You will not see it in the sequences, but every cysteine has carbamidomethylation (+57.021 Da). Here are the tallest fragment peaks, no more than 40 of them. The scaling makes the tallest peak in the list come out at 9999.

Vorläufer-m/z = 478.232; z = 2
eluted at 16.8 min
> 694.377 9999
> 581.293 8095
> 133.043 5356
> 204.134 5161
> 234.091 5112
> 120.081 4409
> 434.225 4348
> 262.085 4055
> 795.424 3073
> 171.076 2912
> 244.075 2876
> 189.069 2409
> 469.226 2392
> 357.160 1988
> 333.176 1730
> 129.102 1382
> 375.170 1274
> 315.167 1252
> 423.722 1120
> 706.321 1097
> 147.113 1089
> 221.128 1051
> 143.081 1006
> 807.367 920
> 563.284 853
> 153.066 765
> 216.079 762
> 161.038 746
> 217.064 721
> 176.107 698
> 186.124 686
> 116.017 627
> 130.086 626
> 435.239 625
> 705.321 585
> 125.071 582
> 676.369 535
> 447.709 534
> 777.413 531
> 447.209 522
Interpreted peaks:
immonium F 120.081
y1-H2O 129.102
y1-NH3 130.086
a1 133.043
y1 147.113
y2-H2O 186.124
y2 204.134
a2 234.091
b2-H2O 244.075
b2 262.085
y3-H2O 315.167
y3 333.176
b3-H2O 357.160
b3 375.170
y4 434.225
prec-H2O^2 469.226
y5-H2O 563.284
y5 581.293
y6-H2O 676.369
y6 694.377
y7-H2O 777.413
y7 795.424
Call: CTLFTEGK (99%)
Mods: only the fixed ones
Monoisotopic mass: 954.4481 Da
Intensity explained: 79%
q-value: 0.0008
Stretches of unproven order: none

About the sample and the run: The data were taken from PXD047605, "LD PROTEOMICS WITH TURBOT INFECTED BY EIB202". Source species: Scophthalmus maximus. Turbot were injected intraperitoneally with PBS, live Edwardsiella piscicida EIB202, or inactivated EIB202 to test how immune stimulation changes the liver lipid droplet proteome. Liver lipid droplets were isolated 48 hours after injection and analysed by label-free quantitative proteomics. Sample details: material: liver lipid droplets; time: 48 hours post-injection; treatment: PBS injection (control). Proteolysis was carried out with trypsin. Instrument and fragmentation method: Q Exactive HF, HCD.